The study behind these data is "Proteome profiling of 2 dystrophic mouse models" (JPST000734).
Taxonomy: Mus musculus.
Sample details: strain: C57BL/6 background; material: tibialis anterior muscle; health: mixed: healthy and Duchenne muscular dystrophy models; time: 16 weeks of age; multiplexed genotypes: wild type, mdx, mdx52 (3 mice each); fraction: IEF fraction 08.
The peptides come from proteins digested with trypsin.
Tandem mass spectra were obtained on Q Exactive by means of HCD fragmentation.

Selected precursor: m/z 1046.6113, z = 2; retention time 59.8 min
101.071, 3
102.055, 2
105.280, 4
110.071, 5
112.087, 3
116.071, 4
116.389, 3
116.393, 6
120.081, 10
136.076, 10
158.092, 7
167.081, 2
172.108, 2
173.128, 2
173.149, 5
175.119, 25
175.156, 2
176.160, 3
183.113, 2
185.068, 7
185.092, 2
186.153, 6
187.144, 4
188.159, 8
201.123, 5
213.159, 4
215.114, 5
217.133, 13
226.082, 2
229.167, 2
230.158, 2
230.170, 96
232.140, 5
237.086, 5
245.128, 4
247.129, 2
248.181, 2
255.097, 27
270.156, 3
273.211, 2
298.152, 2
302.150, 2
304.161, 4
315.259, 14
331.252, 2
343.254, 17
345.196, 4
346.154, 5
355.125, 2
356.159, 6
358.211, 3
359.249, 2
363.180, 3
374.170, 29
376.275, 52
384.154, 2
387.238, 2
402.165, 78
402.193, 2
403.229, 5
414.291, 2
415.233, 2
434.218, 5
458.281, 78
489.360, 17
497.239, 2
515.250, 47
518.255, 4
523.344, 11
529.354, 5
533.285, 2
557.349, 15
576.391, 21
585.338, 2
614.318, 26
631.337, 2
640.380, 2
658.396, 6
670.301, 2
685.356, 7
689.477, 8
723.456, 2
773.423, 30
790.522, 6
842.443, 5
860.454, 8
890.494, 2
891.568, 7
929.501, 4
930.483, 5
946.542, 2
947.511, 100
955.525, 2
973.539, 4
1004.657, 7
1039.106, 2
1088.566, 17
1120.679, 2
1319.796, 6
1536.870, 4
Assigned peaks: 376.275 -> y1 +K(+229.16), 489.360 -> y2 +I, 576.391 -> y3 +S, 689.477 -> y4 +L, 790.522 -> y5 +T, 891.568 -> y6 +T, 1004.657 -> y7 +L, 1319.796 -> y10 +SLD, 343.254 -> b1 +(+229.16)-I, 458.281 -> b2 +N(+0.98), 557.349 -> b3 +V, 658.396 -> b4 +T, 773.423 -> b5 +D, 860.454 -> b6 +S, 973.539 -> b7 +L, 1088.566 -> b8 +D, 359.249 -> y1-NH3, 640.380 -> b4-H2O, 842.443 -> b6-H2O, 955.525 -> b7-H2O, 315.259 -> a1, 529.354 -> a3, 230.170 -> intact tag
Call: (+229.16)-IN(+0.98)VTDSLDLTTLSIK(+229.16)
P(correct): 99%
Lower-ranked matches: -
Modified residues: a TMT 6/10/11-plex tag on the N-terminus, deamidation on N2 and a TMT 6/10/11-plex tag on K15
Monoisotopic mass: 2091.2080 Da
Matched intensity: 42%
Bond coverage: 14 of 14
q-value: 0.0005